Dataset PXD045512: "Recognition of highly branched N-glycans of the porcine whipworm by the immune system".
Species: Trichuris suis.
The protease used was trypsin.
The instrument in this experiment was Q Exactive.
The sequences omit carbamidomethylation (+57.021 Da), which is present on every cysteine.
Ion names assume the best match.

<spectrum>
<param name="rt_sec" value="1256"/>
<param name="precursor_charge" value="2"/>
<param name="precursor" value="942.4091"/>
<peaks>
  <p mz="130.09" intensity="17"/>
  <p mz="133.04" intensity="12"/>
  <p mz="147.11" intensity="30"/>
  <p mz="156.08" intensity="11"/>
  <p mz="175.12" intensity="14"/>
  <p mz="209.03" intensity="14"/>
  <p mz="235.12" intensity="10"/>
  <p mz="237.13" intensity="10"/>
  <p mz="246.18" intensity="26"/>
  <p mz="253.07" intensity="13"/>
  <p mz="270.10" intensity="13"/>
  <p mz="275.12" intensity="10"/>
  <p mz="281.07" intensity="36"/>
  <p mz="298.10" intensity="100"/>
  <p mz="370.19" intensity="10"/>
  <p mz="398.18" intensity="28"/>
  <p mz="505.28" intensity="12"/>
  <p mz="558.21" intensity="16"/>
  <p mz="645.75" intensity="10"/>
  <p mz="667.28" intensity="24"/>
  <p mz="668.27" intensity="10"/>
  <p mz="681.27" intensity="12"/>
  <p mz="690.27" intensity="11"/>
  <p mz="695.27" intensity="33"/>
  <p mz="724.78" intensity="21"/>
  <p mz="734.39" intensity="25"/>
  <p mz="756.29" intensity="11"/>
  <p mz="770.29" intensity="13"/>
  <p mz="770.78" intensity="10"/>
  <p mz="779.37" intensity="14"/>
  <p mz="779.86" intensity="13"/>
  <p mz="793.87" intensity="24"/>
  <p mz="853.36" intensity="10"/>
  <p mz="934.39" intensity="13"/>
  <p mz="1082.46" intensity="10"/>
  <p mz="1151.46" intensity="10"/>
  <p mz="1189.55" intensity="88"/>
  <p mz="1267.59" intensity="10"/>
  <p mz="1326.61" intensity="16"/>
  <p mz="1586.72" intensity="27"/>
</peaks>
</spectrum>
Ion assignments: {"147.11": "y1 +K", "246.18": "y2 +V", "505.28": "y4 +CV", "734.39": "y7 +GTA", "1189.55": "y11", "1326.61": "y12 +H", "1586.72": "y14 +PY", "793.87": "y14²⁺", "298.10": "b2 +CH", "558.21": "b4 +PY", "695.27": "b5 +H", "690.27": "b12²⁺", "770.29": "b13²⁺ +C", "130.09": "y1-NH3", "645.75": "b11-H2O²⁺", "681.27": "b12-H2O²⁺", "133.04": "a1", "270.10": "a2", "667.28": "a5", "235.12": "int(HP)", "398.18": "int(HPY)"}
Top hit: CHPYHPNEDGTACVVK
Conf.: 99%
Mods: only the fixed ones
Precursor mass error: -2.9 ppm
Intensity explained: 69%
Bond coverage: 8 of 15
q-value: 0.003
Observed mass: 1882.804 Da